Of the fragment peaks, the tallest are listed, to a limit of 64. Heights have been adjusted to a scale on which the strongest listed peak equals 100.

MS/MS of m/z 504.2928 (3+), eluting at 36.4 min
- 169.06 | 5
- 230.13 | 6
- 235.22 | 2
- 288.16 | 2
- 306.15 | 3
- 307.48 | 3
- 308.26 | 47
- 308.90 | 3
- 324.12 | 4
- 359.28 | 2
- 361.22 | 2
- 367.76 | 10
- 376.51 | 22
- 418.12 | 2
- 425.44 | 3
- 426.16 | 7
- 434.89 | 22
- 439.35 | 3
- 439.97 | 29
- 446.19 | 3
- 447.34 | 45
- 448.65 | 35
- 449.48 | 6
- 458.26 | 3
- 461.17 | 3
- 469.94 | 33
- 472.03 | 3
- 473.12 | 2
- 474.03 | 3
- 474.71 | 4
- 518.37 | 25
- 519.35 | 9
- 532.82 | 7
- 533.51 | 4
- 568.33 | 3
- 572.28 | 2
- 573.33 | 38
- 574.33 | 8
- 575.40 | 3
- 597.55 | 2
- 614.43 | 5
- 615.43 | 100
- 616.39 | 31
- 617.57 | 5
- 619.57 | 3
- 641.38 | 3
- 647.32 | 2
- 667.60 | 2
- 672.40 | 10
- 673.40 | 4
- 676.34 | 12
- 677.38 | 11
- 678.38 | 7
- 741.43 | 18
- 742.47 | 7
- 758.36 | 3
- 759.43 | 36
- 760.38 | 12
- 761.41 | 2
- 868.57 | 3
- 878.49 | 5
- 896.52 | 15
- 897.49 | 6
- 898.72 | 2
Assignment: [TMT6plex]-EVDVSHPAAK[TMT6plex] (very high, 99%)
Calculated mass: 1509.8557 Da
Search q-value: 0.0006
Source protein: T-complex protein 1 subunit gamma (PECAL_6P14280, A0A8J2X7E5)
Location: 63-72
Stretches of unproven order: E1-V2, A9-K10
What each peak is:
- 308.26: y4++
- 376.51: y5++ or y1
- 439.97: b6-H2O++
- 447.34: y2
- 448.65: b6++
- 458.26: b2
- 469.94: y7++
- 518.37: y3
- 519.35: y3 M+1
- 532.82: b8++
- 573.33: b3
- 574.33: b3 M+1
- 615.43: y4
- 616.39: y4 M+1
- 672.40: b4
- 673.40: b4 M+1
- 741.43: b5-H2O
- 742.47: b5-H2O M+1
- 759.43: b5
- 760.38: b5 M+1
- 878.49: b6-H2O
- 896.52: b6
- 897.49: b6 M+1

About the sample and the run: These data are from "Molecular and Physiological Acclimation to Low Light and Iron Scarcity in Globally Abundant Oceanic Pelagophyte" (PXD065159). The sample analysed here came from Pelagomonas calceolata. The sample: strain: CCMP1756; material: cells; medium: Aquil synthetic seawater; mixed conditions: iron replete, deplete and resupply at high and low light, day and night, plus pooled reference; fraction: 4. For digestion, trypsin was used. The spectra come from LTQ Orbitrap Velos, and fragmentation was by CID. Fragment masses are of low resolution, good to about 0.5 m/z.